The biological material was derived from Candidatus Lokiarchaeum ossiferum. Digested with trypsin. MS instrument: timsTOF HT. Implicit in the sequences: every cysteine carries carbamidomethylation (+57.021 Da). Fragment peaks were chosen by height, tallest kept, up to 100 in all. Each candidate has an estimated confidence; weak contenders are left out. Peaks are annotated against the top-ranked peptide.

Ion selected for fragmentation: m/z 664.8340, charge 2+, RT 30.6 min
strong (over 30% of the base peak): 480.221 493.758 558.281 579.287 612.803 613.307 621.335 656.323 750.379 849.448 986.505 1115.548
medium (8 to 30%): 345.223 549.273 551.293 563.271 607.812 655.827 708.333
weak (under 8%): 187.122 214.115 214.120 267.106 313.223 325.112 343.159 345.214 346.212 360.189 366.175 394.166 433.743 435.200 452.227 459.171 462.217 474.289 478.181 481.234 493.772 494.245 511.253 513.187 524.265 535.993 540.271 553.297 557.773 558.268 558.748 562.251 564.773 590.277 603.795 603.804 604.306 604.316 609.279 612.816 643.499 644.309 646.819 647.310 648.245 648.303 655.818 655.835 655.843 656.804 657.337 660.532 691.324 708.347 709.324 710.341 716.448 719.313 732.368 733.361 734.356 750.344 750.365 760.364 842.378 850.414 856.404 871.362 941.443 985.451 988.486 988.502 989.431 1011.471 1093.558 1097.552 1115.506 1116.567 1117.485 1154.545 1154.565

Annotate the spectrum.
y3 +AVR (345.223), y5 +FE (621.335), y6 +E (750.379), y7 +V (849.448), y8 +H (986.505), y8++ (493.758), y9 +E (1115.548), y9++ (558.281), y10++ +V (607.812), b2 +NV (214.120), b3 +E (343.159), b4 +H (480.221), b5 +V (579.287), b6 +E (708.333), b10 (1154.545), y5-NH3 (604.306), y6-H2O (732.368), y6-NH3 (733.361), y9-H2O (1097.552), y9-H2O++ (549.273), a4 (452.227), a5 (551.293), p-H2O++ (655.827), p-NH3++ (656.323), int VEH (366.175)

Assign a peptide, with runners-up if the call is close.
NVEHVEFEAVR
Confidence: confident, 99%
Lower-ranked matches: nothing close

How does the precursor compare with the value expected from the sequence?
Referenced to the computed m/z of 664.8333, the error is +1.0 ppm.

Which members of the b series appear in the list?
b2, b3, b4, b5, b6 and b10.